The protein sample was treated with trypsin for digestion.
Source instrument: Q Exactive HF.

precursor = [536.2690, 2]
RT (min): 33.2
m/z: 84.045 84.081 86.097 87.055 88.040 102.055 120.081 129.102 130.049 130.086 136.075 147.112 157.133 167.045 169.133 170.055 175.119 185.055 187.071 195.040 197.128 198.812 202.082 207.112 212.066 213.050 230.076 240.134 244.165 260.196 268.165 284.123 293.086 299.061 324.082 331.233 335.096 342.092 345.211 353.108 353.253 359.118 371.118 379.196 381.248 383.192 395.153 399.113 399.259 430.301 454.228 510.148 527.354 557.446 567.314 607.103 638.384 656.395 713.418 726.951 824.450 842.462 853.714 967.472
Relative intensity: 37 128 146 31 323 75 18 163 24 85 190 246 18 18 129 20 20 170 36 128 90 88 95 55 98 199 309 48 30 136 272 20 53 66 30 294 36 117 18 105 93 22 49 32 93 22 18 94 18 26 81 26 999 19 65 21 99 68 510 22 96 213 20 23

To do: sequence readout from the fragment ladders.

Precursor neutral mass is 1070.523 Da (m/z 536.2690, charge state 2+).

The y ladder begins at 19.018 (water plus a proton) and is read from the C-terminus:
y1 147.112: +128.094 = K
y2 260.196: +113.084 = L/I
y3 331.233: +71.037 = A
y4 430.301: +99.068 = V
y5 527.354: +97.053 = P
y6 656.395: +129.041 = E
y7 713.418: +57.023 = G
y8 842.462: +129.044 = E
Last y ion to whole peptide (MH+): 229.07 = a gap that fits D + N (order open)

Beginning at a proton (1.007), read the b ions from the N-terminus:
b2 230.076: +229.069 = a gap that fits D + N (order open)
b3 359.118: +129.042 = E

Putting the steps together: [229.069]EGEPVALK. This is not a full sequence. L is written for L/I.

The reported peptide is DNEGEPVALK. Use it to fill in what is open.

DN accounts for the 229.069 gap (calc. 229.070).
Calculated mass 1070.524 Da; observed 1070.523 Da.

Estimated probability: 99%
Assigned peaks: 527.354 (y5); 713.418 (y7); 88.040 (a1); 230.076 (b2); 331.233 (y3); 268.165 (internal PVA); 147.112 (y1); 842.462 (y8); 213.050 (b2-NH3); 129.102 (y1-H2O); 86.097 (imm. L/I); 260.196 (y2); 169.133 (internal PV-CO); 84.081 (imm. K-NH3); 342.092 (b3-NH3); 638.384 (y6-H2O); 212.066 (b2-H2O); 824.450 (y8-H2O); 202.082 (a2); 399.113 (b4-NH3); 381.248 (internal PVAL); 197.128 (internal PV); 130.086 (y1-NH3); 102.055 (imm. E); 656.395 (y6); 84.045 (imm. E-H2O); 187.071 (internal EG); 87.055 (imm. N); 430.301 (y4); 359.118 (b3); 383.192 (internal GEPV); 284.123 (internal GEP)